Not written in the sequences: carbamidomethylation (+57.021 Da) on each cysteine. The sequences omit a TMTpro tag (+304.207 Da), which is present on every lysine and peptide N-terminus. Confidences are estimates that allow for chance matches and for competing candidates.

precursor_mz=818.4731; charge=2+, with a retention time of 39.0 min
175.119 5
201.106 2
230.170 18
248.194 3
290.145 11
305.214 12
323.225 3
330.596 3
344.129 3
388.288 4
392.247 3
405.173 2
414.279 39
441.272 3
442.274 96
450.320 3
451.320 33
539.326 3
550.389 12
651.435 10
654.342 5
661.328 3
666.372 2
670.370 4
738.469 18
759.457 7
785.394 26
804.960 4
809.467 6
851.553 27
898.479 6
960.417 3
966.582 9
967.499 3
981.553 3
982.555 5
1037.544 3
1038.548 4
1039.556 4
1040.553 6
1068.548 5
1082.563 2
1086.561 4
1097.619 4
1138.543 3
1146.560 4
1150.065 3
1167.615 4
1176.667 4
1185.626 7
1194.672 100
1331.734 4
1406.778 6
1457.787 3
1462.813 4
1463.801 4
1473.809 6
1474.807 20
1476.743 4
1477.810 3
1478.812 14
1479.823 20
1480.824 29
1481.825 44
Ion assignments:
1194.672	y8
442.274	b1
414.279	a1
451.320	y1
851.553	y5
785.394	b4
738.469	y4
305.214	tag ion
550.389	y2
651.435	y3
966.582	y6
1185.626	b8
898.479	b5
809.467	parent-18^2
1068.548	b7-18
1167.615	b8-18
670.370	b3
1086.561	b7
1097.619	y7
1176.667	y8-18
539.326	b2
344.129	internal-PMD
967.499	b6-18
Top candidate: HPMDLSTVK
Confidence: 0.99
Other possibilities: none
Modifications: only the fixed ones | Formula: C60[13C]14H124N14[15N]4O20S | Monoisotopic mass: 1634.9311 Da | Cleavages seen: 8 of 8 | Observed mass: 1634.932 Da | Residues the ladder does not order: none

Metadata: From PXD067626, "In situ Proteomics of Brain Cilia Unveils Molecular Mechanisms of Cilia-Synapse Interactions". The sample under study is from Mus musculus. Experimental condition: extract: streptavidin-enriched biotinylated proteins; fraction: fraction 7. Digestion of the proteins employed trypsin. The data were collected using HCD fragmentation.